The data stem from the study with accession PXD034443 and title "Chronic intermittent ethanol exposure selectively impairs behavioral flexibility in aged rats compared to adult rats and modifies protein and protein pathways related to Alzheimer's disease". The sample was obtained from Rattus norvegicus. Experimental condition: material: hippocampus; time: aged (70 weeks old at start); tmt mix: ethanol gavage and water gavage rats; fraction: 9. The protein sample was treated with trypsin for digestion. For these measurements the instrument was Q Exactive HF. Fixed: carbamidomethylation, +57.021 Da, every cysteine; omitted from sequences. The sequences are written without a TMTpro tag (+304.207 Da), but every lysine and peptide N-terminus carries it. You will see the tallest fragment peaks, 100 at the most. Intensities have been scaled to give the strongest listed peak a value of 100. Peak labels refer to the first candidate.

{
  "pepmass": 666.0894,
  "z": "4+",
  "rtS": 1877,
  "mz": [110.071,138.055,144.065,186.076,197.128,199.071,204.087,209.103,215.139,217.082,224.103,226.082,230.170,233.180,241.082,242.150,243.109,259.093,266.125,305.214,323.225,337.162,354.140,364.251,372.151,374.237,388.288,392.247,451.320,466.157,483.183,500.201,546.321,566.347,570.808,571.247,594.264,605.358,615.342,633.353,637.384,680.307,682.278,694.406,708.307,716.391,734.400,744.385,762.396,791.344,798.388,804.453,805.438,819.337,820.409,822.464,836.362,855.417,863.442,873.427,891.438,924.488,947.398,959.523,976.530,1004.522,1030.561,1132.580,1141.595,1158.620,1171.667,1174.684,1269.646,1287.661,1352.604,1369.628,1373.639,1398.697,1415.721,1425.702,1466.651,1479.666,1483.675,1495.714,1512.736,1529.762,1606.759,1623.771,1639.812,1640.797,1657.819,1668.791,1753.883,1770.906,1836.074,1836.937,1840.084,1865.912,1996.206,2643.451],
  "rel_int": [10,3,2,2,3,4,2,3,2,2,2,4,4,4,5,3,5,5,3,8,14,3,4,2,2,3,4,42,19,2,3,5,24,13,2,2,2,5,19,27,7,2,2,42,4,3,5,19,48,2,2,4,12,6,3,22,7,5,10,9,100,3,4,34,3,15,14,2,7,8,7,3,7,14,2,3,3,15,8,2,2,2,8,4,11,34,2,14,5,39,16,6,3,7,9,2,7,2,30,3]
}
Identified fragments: 451.320 is y1 +K | 566.347 is y2 +D | 637.384 is y3 +A | 694.406 is y4 +G | 822.464 is y5 +Q | 959.523 is y6 +H | 1030.561 is y7 +A | 1158.620 is y8 +Q | 1287.661 is y9 +E | 1415.721 is y10 +Q | 1529.762 is y11 +N | 1657.819 is y12 +Q | 1770.906 is y13 +I | 392.247 is b1 +S | 546.321 is b3 +PG | 633.353 is b4 +S | 762.396 is b5 +E | 891.438 is b6 +E | 1004.522 is b7 +I | 1132.580 is b8 +Q | 804.453 is y5-H2O | 805.438 is y5-NH3 | 1141.595 is y8-NH3 | 570.808 is y8-H2O²⁺ | 1269.646 is y9-H2O | 1398.697 is y10-NH3 | 1512.736 is y11-NH3 | 1639.812 is y12-H2O | 1640.797 is y12-NH3 | 820.409 is y12-H2O²⁺ | 1753.883 is y13-NH3 | 615.342 is b4-H2O | 744.385 is b5-H2O | 873.427 is b6-H2O | 364.251 is a1 | 605.358 is a4 | 734.400 is a5 | 863.442 is a6 | 976.530 is a7 | 199.071 is internal SE-H2O | 209.103 is internal AH | 217.082 is internal SE | 241.082 is internal EE-H2O | 242.150 is internal IQ | 243.109 is internal QN | 259.093 is internal EE | 266.125 is internal HQ | 337.162 is internal QAH | 354.140 is internal NQE-H2O | 372.151 is internal NQE | 500.201 is internal PGSEE | 110.071 is imm H | 305.214 is whole tag
Rank 1: SPGSEEIQNQEQAHQGADK
Certainty: high
Alternative assignments: n/a
Modified residues: only the fixed ones | Molecular formula: C98[13C]14H179N29[15N]4O41 | Monoisotopic mass: 2660.3287 Da | Mass error: -0.1 ppm | Explained intensity: 78% | Backbone bonds with an ion: 17 of 18 | Protein's organism: Rattus norvegicus | Precursor neutral mass: 2660.328 Da